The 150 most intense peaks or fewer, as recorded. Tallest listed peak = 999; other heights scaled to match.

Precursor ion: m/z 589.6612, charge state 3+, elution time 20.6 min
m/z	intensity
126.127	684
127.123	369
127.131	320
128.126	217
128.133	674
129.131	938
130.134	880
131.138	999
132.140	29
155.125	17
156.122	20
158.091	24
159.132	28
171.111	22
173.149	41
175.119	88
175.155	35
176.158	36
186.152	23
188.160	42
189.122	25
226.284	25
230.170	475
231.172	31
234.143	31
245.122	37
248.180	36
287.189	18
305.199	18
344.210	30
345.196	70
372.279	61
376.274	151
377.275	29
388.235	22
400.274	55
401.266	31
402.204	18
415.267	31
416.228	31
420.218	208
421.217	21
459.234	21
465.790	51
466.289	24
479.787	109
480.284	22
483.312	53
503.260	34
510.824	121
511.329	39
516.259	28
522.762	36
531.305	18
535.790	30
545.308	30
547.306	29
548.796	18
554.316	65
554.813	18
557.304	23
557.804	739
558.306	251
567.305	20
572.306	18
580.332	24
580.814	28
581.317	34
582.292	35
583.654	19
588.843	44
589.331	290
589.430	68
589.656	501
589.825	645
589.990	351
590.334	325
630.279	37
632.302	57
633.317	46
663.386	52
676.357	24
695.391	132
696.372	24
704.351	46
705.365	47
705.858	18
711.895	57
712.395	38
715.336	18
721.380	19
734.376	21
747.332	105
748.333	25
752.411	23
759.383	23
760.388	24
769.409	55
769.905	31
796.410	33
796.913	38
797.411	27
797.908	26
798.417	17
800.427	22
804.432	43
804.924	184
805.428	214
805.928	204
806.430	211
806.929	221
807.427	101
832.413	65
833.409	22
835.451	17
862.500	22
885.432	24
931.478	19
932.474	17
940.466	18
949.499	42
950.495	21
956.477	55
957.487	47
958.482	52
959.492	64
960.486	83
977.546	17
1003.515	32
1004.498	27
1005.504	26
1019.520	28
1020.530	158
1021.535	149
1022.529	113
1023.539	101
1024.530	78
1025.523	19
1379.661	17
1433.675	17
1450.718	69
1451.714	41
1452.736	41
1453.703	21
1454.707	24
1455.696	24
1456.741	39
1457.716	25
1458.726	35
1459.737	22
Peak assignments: tag reporter (126.127), tag reporter (127.123), tag reporter (127.131), tag reporter (128.126), tag reporter (128.133), tag reporter (129.131), tag reporter (130.134), tag reporter (131.138), tag reporter M+1 (132.140), cleaved tag (230.170), cleaved tag M+1 (231.172), b_1 (345.196), y_1 (376.274), y_1 M+1 (377.275), a_2 (388.235), b_2 (416.228), b_3 (503.260), y_5++ (510.824), y_5++ M+1 (511.329), parent-H2O+++ (583.654), parent+++ (589.656), parent+++ M+1 (589.990), b_4 (632.302), y_4 (663.386), y_9++ (711.895), y_9++ M+1 (712.395), b_5 (747.332), b_5 M+1 (748.333)
Top candidate: (+229.16)-DASEDK(+229.16)SAEK(+229.16)
Conf.: probable
Next best: none
Modified residues: a TMT 6/10/11-plex tag on the N-terminus, a TMT 6/10/11-plex tag on K6 and a TMT 6/10/11-plex tag on K10
Formula: C66[13C]12H130N15[15N]3O27
Monoisotopic mass: 1765.9666 Da
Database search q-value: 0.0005
From protein: Nuclear cap-binding protein subunit 3 (NCBP3, Q53F19)
Residues: 191-200
Protein's organism: Homo sapiens

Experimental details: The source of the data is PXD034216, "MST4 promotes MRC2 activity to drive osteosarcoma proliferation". Taxonomy: Homo sapiens. Sample details: strain: SaOS-2; material: osteosarcoma cells; tmt mix: MST4 overexpression and empty vector control, three replicates each. Protease used: trypsin. Fragment spectra were generated by HCD and measured on Orbitrap Fusion.